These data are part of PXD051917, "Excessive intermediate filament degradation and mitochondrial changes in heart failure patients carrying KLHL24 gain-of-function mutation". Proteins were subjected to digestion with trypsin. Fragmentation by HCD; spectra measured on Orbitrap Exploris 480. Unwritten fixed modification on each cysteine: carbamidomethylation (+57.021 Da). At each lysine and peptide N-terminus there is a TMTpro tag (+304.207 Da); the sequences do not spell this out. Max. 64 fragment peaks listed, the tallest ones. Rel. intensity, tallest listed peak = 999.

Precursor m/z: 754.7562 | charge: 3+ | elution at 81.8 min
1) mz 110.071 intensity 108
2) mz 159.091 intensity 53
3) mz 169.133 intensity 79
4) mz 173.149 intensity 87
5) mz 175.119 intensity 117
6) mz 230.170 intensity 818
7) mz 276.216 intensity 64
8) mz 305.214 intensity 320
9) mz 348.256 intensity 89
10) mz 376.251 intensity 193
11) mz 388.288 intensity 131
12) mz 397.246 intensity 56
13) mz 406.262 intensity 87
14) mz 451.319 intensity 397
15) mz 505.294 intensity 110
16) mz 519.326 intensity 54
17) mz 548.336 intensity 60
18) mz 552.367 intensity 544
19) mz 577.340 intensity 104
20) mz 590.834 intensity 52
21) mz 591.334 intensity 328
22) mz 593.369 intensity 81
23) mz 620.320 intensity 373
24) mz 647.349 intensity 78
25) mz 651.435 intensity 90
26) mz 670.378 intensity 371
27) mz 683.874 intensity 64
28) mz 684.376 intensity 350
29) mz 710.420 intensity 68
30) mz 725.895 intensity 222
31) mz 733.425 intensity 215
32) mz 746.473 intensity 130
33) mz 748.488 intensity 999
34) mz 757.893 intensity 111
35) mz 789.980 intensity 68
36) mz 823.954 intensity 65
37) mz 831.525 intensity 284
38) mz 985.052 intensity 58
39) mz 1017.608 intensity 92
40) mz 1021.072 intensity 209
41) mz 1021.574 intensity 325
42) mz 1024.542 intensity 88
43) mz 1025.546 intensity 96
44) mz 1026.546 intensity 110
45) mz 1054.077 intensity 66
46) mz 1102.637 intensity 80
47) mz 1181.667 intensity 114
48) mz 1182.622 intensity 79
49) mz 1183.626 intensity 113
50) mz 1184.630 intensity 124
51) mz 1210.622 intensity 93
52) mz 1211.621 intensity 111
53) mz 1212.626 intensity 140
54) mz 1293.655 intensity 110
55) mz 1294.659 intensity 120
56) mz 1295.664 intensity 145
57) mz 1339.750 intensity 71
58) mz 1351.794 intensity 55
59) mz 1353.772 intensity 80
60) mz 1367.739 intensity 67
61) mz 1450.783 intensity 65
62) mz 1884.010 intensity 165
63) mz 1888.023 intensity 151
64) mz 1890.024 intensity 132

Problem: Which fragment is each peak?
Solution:
159.091: W immonium
305.214: cleaved tag
348.256: a1
376.251: b1
451.319: y1
505.294: b2
552.367: y2
591.334: b5^2
620.320: b3
651.435: y3
684.376: b6^2
733.425: precursor-CH4SO^3
748.488: y4
757.893: b7^2
831.525: y5-CH4SO
1017.608: y6-CH4SO
1181.667: b5
1339.750: a6
1367.739: b6
1450.783: b7-CH4SO

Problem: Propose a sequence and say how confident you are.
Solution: AEDKEWM(ox)PVTK - high, 99%

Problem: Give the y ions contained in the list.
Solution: y1, y2, y3 and y4.

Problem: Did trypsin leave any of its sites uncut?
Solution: Total missed: 1 (after K4).

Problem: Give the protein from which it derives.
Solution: Small ribosomal subunit protein uS5 (RPS2, P15880), residues 55 to 65.

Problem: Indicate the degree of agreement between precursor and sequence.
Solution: The deviation from the calculated m/z of 754.7589 is -3.5 ppm.